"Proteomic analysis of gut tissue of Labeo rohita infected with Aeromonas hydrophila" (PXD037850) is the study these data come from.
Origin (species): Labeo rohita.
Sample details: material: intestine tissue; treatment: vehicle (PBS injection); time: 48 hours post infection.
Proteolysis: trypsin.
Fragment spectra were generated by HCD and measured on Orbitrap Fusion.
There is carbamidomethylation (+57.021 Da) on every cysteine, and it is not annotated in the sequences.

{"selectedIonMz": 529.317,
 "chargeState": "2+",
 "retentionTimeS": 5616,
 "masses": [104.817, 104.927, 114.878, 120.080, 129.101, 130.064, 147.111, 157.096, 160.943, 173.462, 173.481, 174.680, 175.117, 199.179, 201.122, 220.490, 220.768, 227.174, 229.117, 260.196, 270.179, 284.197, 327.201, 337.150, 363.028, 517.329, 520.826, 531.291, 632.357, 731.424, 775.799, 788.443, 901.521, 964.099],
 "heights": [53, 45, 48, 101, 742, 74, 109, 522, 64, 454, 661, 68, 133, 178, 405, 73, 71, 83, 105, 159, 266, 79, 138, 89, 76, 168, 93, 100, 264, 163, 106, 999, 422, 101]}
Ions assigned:
a1	129.101
y1	147.111
b1	157.096
int. TV	201.122
y2	260.196
b2	270.179
b3	327.201
y5	517.329
y6	632.357
y7	731.424
y8	788.443
y9	901.521
Shortlist:
1. [Carbamyl]-LLGVDGTVLK (confidence 90%)
Modified residues: carbamylation on the N-terminus
Calculated mass: 1056.6179 Da
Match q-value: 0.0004
Measured neutral mass: 1056.619 Da
Order not fixed by the main ion series: G6-V8